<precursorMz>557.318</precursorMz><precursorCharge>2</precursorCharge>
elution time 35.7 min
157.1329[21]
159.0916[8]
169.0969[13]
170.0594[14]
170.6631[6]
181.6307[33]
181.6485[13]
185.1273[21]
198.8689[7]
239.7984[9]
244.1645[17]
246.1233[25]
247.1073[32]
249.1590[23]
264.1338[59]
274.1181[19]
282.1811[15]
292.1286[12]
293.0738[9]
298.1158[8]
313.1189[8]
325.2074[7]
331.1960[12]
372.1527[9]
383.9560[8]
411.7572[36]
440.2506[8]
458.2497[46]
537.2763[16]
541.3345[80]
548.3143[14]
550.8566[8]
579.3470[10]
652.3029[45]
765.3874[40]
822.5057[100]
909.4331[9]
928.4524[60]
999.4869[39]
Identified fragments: 244.16: y2 +PK; 331.20: y3 +S; 541.33: y5 +PL; 822.51: y8 +PAI; 411.76: y8++; 292.13: b2 +QY; 274.12: b2-H2O; 372.15: b3-NH3; 264.13: a2; 548.31: parent-H2O++; 282.18: internal PAI; 579.35: internal PAIPLS
Leading candidate: QYPAIPLSPK [0.70]

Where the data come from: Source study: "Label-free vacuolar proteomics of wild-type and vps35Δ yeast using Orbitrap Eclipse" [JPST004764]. Sampled organism(s): Saccharomyces cerevisiae. Sample details: strain: BY4741; material: isolated vacuoles; genotype: wild type; time: stationary phase. The peptides result from digestion with trypsin. Precursors were fragmented using HCD; instrument: Orbitrap Eclipse.